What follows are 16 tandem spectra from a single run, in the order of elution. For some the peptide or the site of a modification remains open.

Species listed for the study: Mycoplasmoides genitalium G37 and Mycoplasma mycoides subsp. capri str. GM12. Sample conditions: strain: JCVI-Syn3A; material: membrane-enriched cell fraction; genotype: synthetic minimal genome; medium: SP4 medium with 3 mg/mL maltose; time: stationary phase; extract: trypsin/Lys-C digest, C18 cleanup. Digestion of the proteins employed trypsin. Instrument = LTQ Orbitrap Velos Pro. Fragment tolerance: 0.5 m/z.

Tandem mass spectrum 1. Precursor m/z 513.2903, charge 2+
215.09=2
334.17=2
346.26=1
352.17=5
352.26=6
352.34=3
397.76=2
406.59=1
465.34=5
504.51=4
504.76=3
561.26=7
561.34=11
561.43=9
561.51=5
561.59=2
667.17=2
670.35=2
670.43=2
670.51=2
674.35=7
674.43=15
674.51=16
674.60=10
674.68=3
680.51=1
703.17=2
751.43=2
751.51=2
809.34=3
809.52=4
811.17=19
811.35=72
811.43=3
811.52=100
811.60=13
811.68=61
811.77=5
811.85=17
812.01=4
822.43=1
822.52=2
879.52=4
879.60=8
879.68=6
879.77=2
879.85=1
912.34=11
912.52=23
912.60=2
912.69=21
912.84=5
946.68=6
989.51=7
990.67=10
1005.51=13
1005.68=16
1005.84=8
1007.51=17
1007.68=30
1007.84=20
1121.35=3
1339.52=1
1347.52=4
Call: ITHLNTAQK
ID confidence: 0.90
PTMs: none | Elemental formula: C44H76N14O14 | Monoisotopic mass: 1024.5665 Da | Bonds covered: 7 of 8
Annotation:
| m/z | ion |
|---|---|
| 811.52 | y7 |
| 912.52 | y8 |
| 674.51 | y6 |
| 561.34 | y5 |
| 879.60 | b8 |
| 352.26 | b3 |
| 465.34 | b4 |
| 504.51 | p-18(2+) |
| 751.51 | b7 |
| 334.17 | b3-18 |
| 346.26 | y3 |
| 680.51 | b6 |

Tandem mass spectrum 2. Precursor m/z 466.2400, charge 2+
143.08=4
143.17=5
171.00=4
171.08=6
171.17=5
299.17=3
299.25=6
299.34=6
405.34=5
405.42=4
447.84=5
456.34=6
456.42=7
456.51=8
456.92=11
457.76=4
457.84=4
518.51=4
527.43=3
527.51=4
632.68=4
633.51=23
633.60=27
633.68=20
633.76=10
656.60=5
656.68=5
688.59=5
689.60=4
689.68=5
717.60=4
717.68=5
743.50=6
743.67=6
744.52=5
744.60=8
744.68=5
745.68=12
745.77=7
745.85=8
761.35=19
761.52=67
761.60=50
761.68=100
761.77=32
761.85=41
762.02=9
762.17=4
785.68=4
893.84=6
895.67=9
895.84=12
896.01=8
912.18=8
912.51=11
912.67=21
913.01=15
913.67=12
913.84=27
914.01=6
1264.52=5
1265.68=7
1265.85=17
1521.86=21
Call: GIQDIEEK
ID confidence: 0.90
PTMs: none | Elemental formula: C39H66N10O16 | Monoisotopic mass: 930.4658 Da | Bonds covered: 6 of 7
Annotation:
| m/z | ion |
|---|---|
| 761.68 | y6 |
| 633.60 | y5 |
| 744.60 | y6-17 |
| 299.25 | b3 |
| 743.67 | y6-18 |
| 656.60 | b6 |
| 405.34 | y3 |
| 527.51 | b5 |
| 785.68 | b7 |
| 518.51 | y4 |

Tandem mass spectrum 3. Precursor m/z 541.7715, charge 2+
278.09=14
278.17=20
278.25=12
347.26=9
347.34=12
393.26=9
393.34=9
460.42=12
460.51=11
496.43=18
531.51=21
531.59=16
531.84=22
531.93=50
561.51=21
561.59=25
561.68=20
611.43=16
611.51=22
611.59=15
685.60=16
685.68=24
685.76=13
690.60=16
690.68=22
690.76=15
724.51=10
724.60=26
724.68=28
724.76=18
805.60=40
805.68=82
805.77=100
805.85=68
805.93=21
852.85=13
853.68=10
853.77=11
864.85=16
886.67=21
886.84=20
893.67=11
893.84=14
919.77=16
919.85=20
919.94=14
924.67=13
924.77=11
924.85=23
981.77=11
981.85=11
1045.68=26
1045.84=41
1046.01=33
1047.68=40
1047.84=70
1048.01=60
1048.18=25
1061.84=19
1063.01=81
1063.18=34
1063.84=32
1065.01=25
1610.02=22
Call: YNDETLTVK
ID confidence: 0.85
Not ruled out: none of these (0.15)
PTMs: none | Elemental formula: C47H75N11O18 | Monoisotopic mass: 1081.5292 Da | Bonds covered: 6 of 8
Annotation:
| m/z | ion |
|---|---|
| 805.77 | y7 |
| 561.59 | y5 |
| 690.68 | y6 |
| 919.85 | y8 |
| 278.17 | b2 |
| 347.34 | y3 |
| 460.51 | y4 |
| 393.34 | b3 |

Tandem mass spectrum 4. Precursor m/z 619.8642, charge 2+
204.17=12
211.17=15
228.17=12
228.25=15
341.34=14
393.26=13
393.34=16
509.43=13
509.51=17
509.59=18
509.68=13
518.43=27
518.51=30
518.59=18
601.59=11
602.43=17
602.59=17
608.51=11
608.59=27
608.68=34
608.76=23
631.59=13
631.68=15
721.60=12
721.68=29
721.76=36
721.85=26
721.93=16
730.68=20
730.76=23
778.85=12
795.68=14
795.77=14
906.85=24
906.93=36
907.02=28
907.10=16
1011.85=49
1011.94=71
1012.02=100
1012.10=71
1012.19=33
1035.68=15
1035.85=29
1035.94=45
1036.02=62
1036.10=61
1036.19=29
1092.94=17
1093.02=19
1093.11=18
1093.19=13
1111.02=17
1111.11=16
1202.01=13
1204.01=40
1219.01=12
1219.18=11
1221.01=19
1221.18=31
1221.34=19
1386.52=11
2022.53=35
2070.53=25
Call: ARPAIVLGQEGK
ID confidence: 0.90
PTMs: none | Elemental formula: C54H95N17O16 | Monoisotopic mass: 1237.7143 Da | Bonds covered: 8 of 11
Annotation:
| m/z | ion |
|---|---|
| 1012.02 | y10 |
| 1036.02 | b10 |
| 721.76 | b7 |
| 906.93 | b9 |
| 608.68 | b6 |
| 518.51 | y5 |
| 730.76 | y7 |
| 1093.02 | b11 |
| 509.59 | b5 |
| 631.68 | y6 |
| 228.25 | b2 |
| 204.17 | y2 |
| 778.85 | b8 |

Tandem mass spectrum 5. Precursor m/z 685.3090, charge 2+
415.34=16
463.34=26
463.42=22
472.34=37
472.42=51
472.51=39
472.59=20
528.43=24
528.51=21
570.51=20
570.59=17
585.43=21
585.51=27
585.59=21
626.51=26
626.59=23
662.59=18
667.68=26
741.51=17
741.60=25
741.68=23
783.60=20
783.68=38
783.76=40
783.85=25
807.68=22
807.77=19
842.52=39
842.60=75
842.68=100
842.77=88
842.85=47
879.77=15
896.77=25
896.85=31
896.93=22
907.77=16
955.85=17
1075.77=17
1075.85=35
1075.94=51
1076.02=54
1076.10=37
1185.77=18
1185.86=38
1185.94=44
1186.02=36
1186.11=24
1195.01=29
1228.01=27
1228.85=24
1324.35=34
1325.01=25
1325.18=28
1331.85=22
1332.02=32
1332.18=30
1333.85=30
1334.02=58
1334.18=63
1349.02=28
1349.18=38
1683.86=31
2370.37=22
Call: IADDITDYSNDK
ID confidence: 0.80
Not ruled out: none of these (0.20)
Annotation:
| m/z | ion |
|---|---|
| 842.68 | y7 |
| 1185.94 | y10 |
| 463.34 | y4 |
| 626.51 | y5 |
| 741.60 | y6 |
| 528.43 | b5 |
| 955.85 | y8 |
| 415.34 | b4 |
| 907.77 | b8 |
| 879.77 | a8 |

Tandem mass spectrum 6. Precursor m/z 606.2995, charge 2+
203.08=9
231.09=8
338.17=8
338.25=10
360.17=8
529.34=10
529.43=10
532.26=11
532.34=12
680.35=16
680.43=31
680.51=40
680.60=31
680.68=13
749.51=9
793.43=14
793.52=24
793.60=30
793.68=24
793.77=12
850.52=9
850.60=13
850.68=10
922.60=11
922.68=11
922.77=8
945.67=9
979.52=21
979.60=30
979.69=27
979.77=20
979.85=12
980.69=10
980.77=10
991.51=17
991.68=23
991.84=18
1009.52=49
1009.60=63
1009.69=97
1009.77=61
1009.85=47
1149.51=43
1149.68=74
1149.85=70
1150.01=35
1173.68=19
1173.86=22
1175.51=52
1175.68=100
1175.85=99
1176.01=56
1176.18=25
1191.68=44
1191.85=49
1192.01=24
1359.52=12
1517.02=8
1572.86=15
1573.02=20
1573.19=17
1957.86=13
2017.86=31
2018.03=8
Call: TTSEINDLYR
ID confidence: 0.80
Not ruled out: none of these (0.20)
Annotation:
| m/z | ion |
|---|---|
| 1009.69 | y8 |
| 680.51 | y5 |
| 793.60 | y6 |
| 991.68 | y8-18 |
| 532.34 | b5 |
| 922.68 | y7 |
| 338.25 | y2 |
| 203.08 | b2 |

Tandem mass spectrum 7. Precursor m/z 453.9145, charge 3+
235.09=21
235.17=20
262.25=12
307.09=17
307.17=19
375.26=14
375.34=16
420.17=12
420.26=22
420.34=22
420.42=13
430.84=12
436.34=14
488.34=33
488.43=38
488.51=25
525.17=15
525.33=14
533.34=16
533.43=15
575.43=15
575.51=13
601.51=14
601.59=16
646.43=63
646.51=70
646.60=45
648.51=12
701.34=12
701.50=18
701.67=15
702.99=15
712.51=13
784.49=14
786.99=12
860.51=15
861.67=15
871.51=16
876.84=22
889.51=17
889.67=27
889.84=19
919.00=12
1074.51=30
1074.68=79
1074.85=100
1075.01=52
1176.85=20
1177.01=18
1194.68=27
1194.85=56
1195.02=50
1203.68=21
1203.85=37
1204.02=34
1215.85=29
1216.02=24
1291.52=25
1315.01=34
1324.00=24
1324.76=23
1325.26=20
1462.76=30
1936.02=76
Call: SGIKNPDKPIGSF
ID confidence: 0.25
Not ruled out: none of these (0.75)
Annotation:
| m/z | ion |
|---|---|
| 1194.85 | b12 |
| 1215.85 | y11 |
| 1176.85 | b12-18 |
| 860.51 | y8 |
| 712.51 | b7 |
| 648.51 | y6 |
| 430.84 | y8(2+) |

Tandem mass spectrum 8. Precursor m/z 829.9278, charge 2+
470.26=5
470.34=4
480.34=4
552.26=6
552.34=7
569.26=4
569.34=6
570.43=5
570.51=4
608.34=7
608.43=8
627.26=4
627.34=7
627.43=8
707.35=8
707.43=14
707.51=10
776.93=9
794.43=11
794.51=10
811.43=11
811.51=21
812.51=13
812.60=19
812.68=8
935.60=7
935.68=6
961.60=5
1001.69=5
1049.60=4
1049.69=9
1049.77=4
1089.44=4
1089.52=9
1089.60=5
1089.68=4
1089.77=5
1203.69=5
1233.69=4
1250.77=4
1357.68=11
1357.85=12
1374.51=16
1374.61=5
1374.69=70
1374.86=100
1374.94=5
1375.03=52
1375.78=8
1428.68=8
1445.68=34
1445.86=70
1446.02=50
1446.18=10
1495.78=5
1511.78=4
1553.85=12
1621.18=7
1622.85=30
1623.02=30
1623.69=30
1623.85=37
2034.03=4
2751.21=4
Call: VNAPNNNEVVQAYVK
ID confidence: 0.90
PTMs: none | Elemental formula: C72H115N21O24 | Monoisotopic mass: 1657.8424 Da | Bonds covered: 7 of 14
Annotation:
| m/z | ion |
|---|---|
| 1374.86 | y12 |
| 1445.86 | y13 |
| 707.43 | y6 |
| 1357.85 | y12-17 |
| 1049.69 | y9 |
| 1428.68 | y13-17 |
| 608.43 | y5 |
| 1495.78 | b14-17 |
| 480.34 | y4 |
| 1233.69 | b12-17 |
| 1250.77 | b12 |

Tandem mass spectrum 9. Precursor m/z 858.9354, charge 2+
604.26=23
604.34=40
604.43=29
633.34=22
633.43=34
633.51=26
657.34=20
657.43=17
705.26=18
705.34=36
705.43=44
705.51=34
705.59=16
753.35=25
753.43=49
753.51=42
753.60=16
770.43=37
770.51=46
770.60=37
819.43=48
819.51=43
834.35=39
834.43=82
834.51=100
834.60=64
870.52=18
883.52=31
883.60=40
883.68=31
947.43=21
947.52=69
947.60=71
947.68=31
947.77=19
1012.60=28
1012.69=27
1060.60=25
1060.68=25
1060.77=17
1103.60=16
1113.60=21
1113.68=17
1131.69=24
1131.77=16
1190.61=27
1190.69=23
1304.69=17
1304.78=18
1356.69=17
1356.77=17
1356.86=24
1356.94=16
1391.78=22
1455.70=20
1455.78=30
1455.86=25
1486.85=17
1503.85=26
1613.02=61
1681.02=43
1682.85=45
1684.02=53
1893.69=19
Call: AINATDALIETNQ(+0.98)VDK
ID confidence: 0.55
Not ruled out: AINATDALIETN(+0.98)QVDK (0.35)
Annotation for the leading candidate:
| m/z | ion |
|---|---|
| 834.51 | y7 |
| 947.60 | y8 |
| 770.51 | b8 |
| 705.43 | y6 |
| 604.34 | y5 |
| 883.60 | b9 |
| 1455.78 | b14 |
| 1012.60 | b10 |
| 1060.60 | y9 |
| 753.35 | b8-17 |
| 1131.69 | y10 |
| 1356.86 | b13 |
| 1113.60 | b11 |
| 657.34 | b7 |

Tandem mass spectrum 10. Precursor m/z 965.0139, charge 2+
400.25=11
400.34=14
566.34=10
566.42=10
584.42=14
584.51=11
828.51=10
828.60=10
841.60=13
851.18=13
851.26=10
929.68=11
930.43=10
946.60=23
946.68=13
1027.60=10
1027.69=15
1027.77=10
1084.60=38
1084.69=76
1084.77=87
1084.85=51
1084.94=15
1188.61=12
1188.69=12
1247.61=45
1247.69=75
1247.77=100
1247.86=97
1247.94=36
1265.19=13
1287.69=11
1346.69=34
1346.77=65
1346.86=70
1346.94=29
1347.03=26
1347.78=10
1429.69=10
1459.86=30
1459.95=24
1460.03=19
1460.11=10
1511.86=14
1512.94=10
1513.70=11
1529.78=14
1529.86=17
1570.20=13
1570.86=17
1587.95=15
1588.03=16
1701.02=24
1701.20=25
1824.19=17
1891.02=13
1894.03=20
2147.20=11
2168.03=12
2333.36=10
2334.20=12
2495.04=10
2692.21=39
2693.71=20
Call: NNIQIVYGGEQEAIKPR
ID confidence: 0.99
PTMs: none | Elemental formula: C84H137N25O27 | Monoisotopic mass: 1928.0116 Da | Bonds covered: 10 of 16
Annotation:
| m/z | ion |
|---|---|
| 1247.77 | y11 |
| 1084.77 | y10 |
| 1346.86 | y12 |
| 1459.86 | y13 |
| 1701.20 | y15 |
| 1529.86 | b14 |
| 1570.86 | y14-17 |
| 1588.03 | y14 |
| 1027.69 | y9 |
| 1511.86 | b14-18 |
| 584.42 | y5 |
| 400.34 | y3 |
| 841.60 | y7 |
| 851.18 | y15(2+) |
| 1188.69 | a11 |
| 828.51 | b7-17 |
| 566.34 | b5-17 |

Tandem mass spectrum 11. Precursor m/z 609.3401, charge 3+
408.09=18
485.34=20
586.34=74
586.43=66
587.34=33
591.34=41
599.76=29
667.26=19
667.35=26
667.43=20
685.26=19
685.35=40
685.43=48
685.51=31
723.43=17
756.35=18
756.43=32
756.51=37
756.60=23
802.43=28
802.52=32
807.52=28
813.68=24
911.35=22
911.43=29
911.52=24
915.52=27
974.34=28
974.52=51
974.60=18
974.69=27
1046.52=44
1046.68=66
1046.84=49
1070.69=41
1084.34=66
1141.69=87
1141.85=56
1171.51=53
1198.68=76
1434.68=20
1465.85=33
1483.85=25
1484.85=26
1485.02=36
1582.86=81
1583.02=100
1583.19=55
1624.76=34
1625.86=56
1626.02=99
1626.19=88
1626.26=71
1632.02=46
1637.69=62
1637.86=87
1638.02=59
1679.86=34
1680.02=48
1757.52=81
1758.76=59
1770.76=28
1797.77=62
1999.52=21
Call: none found

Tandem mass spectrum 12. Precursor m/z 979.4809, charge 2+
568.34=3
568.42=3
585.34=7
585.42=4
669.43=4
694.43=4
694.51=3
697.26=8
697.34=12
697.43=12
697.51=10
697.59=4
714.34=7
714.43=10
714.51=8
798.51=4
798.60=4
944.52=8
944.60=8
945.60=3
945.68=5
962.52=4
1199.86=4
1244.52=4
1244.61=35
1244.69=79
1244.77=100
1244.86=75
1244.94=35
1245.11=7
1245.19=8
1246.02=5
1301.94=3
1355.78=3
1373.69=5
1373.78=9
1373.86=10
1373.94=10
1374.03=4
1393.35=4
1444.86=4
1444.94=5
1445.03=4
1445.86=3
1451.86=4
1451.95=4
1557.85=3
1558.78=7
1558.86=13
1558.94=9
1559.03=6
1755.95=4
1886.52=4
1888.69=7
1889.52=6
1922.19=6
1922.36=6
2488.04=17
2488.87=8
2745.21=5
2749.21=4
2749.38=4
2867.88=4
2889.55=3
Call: (+57.02)-GVSVNAEPSDPIDIATMGK
ID confidence: 0.35
Not ruled out: none of these (0.65)
Annotation:
| m/z | ion |
|---|---|
| 1244.77 | y12 |
| 1558.86 | y15 |
| 697.34 | b7-17 |
| 714.43 | b7 |
| 1373.94 | y13 |
| 585.34 | b6 |
| 1444.94 | y14 |
| 1451.86 | b14 |
| 568.34 | b6-17 |
| 1355.78 | y13-18 |

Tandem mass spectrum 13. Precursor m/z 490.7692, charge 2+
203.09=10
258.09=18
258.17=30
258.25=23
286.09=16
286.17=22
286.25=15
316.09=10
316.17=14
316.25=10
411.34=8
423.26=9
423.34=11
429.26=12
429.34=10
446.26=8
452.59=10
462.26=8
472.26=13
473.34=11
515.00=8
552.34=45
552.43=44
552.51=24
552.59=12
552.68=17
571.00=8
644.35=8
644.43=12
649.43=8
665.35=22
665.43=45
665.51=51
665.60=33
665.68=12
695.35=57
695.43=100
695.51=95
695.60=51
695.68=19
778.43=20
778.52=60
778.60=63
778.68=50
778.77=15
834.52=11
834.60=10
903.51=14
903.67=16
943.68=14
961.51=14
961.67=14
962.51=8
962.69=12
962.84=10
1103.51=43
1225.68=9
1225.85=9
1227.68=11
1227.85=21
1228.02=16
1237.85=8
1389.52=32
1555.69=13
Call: SDLLEYLK
ID confidence: 0.85
Not ruled out: none of these (0.15)
PTMs: none | Elemental formula: C45H73N9O15 | Monoisotopic mass: 979.5226 Da | Bonds covered: 5 of 7
Annotation:
| m/z | ion |
|---|---|
| 778.60 | y6 |
| 665.51 | y5 |
| 552.34 | y4 |
| 316.17 | b3 |
| 429.26 | b4 |
| 834.52 | b7 |
| 423.34 | y3 |
| 203.09 | b2 |
| 411.34 | b4-18 |

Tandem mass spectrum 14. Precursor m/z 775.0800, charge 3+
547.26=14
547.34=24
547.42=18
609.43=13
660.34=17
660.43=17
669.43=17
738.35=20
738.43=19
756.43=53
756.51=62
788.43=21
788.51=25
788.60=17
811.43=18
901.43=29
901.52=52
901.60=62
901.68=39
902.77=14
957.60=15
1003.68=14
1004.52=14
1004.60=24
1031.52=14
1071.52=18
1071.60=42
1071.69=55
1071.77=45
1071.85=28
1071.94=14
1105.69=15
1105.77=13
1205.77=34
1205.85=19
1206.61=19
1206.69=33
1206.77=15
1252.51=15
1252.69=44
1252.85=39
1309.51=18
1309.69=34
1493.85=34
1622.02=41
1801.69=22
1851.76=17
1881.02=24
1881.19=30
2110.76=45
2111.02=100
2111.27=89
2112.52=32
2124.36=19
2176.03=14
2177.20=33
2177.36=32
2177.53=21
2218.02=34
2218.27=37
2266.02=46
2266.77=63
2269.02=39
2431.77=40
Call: (+57.02)-AAIEAGVNNQNIGIIDNGEILK
ID confidence: 0.35
Not ruled out: none of these (0.65)
Annotation:
| m/z | ion |
|---|---|
| 901.60 | y8 |
| 1071.69 | y10 |
| 1252.69 | b12 |
| 1309.69 | b13 |
| 2177.20 | b21 |
| 788.51 | y7 |
| 669.43 | b7 |

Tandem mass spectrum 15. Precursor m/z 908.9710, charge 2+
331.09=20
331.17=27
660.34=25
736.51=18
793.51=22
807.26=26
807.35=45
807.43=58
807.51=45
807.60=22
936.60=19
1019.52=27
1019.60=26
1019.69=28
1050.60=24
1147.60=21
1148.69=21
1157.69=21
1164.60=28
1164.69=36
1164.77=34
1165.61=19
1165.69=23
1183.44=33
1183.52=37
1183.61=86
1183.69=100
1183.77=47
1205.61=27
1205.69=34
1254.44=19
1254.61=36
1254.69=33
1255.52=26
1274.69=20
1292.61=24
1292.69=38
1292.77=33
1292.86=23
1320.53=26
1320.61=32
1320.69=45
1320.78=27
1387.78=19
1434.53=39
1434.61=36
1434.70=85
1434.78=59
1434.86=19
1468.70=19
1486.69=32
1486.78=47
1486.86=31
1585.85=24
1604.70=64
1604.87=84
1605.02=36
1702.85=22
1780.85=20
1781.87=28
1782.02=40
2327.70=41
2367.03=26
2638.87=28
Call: VIGLNN(+0.98)GEIVFDDVPSK
ID confidence: 0.95
PTMs: deamidation on N6 | Elemental formula: C81H129N19O28 | Monoisotopic mass: 1815.9254 Da | Bonds covered: 10 of 16
Annotation:
| m/z | ion |
|---|---|
| 1434.70 | y13 |
| 1604.87 | y15 |
| 807.43 | y7 |
| 1486.78 | b14 |
| 1320.69 | y12 |
| 1254.61 | b12-18 |
| 1205.69 | y11 |
| 1019.69 | y9 |
| 331.17 | y3 |
| 660.34 | y6 |
| 1148.69 | y10 |
| 1157.69 | b11 |
| 1468.70 | b14-18 |
| 1387.78 | b13 |

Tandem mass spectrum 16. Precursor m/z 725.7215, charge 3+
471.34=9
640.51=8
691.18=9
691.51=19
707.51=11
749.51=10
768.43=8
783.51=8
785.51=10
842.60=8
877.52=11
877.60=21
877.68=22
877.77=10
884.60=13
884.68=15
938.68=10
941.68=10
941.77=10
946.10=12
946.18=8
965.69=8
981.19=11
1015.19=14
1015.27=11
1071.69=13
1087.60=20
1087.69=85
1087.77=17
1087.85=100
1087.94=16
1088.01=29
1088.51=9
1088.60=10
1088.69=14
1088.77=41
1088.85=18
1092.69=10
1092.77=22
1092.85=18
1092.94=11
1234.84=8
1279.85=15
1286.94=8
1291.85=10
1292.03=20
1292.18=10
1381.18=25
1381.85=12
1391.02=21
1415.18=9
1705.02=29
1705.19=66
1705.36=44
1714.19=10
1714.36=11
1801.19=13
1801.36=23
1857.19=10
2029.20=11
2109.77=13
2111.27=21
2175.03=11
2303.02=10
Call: SNVGITNVVGFPLGAC(+57.02)LTEVK
ID confidence: 0.90
PTMs: carbamidomethylation on C16 | Elemental formula: C96H159N25O30S | Monoisotopic mass: 2174.1405 Da | Bonds covered: 10 of 20
Annotation:
| m/z | ion |
|---|---|
| 1087.85 | y10 |
| 1705.19 | y16 |
| 1088.77 | b11 |
| 1801.36 | b18 |
| 877.68 | y8 |
| 1391.02 | y13 |
| 1292.03 | y12 |
| 884.68 | b9 |
| 1015.19 | b20(2+) |
| 2029.20 | b20 |
| 941.77 | b10 |
| 749.51 | y6 |
| 785.51 | b8 |
| 1857.19 | y18-18 |
| 471.34 | b5 or b10(2+) |
| 965.69 | b19(2+) |
| 1234.84 | y11 |